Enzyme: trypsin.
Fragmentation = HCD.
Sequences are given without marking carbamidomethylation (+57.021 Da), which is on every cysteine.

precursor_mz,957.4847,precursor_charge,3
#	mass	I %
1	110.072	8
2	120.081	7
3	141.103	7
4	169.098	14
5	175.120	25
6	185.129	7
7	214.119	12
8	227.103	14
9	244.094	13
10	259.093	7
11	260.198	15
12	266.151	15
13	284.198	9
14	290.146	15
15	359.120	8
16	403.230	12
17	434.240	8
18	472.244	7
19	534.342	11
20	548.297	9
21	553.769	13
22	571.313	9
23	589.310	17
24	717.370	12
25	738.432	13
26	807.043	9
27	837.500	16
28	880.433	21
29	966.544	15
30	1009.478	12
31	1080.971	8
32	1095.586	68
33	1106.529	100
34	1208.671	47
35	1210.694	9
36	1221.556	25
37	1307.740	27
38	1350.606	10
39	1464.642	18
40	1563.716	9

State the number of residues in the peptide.
It contains 24 residues.

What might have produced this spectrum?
{"AVIIHGFVEELVVNEDPEYQWIDR": "99%"}

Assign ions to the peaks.
110.072 -> immonium H | 120.081 -> immonium F | 175.120 -> y1 | 214.119 -> internal VN | 227.103 -> internal PE | 244.094 -> internal NE | 259.093 -> internal EE | 284.198 -> b3 | 290.146 -> y2 | 359.120 -> internal NED | 403.230 -> y3 | 534.342 -> b5 | 548.297 -> b10++ | 553.769 -> y8++ | 589.310 -> y4 | 717.370 -> y5 | 738.432 -> b7 | 837.500 -> b8 | 880.433 -> y6 | 966.544 -> b9 | 1009.478 -> y7 | 1095.586 -> b10 | 1106.529 -> y8 | 1208.671 -> b11 | 1221.556 -> y9 | 1307.740 -> b12 | 1350.606 -> y10 | 1464.642 -> y11 | 1563.716 -> y12

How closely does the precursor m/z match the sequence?
theoretical_mz=957.4835; error=+1.3 ppm.

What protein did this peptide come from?
C2 domain-containing protein 5 (C2CD5, Q86YS7, Homo sapiens), residues 158 to 181.